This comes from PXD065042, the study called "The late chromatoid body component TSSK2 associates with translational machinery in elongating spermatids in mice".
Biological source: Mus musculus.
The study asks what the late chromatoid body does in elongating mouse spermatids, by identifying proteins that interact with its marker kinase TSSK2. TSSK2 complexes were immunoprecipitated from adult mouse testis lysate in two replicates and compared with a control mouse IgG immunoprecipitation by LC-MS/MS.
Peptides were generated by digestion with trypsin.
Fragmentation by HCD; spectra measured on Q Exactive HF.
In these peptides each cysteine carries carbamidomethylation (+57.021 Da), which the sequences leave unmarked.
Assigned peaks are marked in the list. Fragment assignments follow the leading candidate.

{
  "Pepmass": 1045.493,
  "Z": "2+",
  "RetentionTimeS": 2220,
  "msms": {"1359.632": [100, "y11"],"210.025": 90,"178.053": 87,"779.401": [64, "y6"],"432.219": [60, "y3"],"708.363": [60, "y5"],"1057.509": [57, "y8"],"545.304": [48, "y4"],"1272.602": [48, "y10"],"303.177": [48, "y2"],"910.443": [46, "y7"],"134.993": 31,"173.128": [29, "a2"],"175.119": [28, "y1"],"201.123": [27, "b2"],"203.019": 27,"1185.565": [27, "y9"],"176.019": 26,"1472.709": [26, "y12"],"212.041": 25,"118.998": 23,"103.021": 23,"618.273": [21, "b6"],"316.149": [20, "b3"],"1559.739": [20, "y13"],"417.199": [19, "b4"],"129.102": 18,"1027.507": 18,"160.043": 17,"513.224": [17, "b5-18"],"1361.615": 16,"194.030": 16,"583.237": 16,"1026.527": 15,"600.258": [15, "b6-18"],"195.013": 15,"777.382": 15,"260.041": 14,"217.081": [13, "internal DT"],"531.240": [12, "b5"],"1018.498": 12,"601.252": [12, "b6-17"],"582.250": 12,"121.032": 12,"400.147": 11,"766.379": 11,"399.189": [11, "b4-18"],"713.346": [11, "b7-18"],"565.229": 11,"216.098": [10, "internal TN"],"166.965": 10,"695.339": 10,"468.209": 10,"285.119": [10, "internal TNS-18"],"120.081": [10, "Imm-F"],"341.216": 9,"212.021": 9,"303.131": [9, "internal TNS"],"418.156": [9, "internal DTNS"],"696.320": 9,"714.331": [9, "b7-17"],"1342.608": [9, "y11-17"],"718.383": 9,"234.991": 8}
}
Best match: SLDTNSLSSQFMAYIEQR (confidence 90%)
Chemical formula: C89H140N24O32S
Theoretical neutral mass: 2088.9786 Da
Bonds covered: 16 of 17
Protein's organism: Mus musculus